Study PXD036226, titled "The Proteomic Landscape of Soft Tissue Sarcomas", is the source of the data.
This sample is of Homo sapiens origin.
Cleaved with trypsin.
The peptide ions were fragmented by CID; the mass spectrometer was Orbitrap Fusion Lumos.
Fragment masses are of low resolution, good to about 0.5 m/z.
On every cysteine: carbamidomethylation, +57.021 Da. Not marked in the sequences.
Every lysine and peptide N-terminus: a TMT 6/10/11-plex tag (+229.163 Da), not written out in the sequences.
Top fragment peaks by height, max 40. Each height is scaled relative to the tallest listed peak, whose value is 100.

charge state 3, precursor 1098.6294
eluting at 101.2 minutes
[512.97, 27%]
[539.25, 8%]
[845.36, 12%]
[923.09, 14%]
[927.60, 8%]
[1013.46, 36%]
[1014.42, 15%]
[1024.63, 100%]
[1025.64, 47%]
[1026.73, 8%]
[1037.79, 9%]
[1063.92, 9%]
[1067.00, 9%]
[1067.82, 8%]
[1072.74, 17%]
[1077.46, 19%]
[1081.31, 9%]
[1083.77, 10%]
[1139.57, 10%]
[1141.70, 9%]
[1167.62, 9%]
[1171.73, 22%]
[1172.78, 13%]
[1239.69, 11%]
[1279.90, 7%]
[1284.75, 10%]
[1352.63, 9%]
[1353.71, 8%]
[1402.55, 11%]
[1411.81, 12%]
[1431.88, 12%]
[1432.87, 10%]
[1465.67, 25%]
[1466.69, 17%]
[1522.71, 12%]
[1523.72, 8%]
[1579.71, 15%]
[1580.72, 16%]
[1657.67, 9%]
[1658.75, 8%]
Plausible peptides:
* TCPPCPAPELLGGPSVFLFPPKPK (firm)
Modified residues: only the fixed ones; Formula: C146[13C]12H248N31[15N]3O37S2; Calculated monoisotopic mass: 3292.8325 Da; Bonds covered: 11 of 23; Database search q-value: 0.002; Neutral mass: 3292.866 Da; Cleavage: one end was not made by the enzyme
Fragment ions:
512.97	y5^2
845.36	b5
923.09	b16-H2O^2
927.60	y4
1013.46	b7
1014.42	b7 isotope
1024.63	y5
1025.64	y5 isotope
1083.77	y16-H2O^2
1167.62	y18-H2O^2
1171.73	y6
1172.78	y6 isotope
1284.75	y7
1352.63	b10
1402.55	y22^2 or b22-H2O^2
1431.88	y8
1432.87	y8 isotope
1465.67	b11
1466.69	b11 isotope
1522.71	b12
1523.72	b12 isotope
1579.71	b13
1580.72	b13 isotope